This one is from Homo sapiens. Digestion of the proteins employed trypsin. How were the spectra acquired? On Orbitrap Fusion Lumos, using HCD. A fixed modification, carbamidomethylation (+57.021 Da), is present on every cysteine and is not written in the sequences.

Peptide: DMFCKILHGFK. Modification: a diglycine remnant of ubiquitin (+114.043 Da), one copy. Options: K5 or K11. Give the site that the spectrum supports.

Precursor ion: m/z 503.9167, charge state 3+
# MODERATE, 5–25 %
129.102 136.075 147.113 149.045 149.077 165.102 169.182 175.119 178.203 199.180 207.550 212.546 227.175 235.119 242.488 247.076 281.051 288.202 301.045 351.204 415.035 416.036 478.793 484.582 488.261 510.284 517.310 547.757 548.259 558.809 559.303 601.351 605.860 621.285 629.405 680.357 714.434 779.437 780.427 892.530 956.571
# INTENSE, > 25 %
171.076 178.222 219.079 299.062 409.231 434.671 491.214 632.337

What is seen for y3 at 351.204, y4 at 488.261 and y5 at 601.351 fits K5 and does not fit K11. K5 is the modified position, so the peptide reads DMFCK[GG]ILHGFK.

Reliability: confident
Annotated peaks:
ion	m/z
y1-18	129.102
y1	147.113
a2	219.079
b2	247.076
y3	351.204
y7(2+)	478.793
y4	488.261
y8(2+)	558.809
y5	601.351
y9(2+)	632.337
y6	714.434
y7	956.571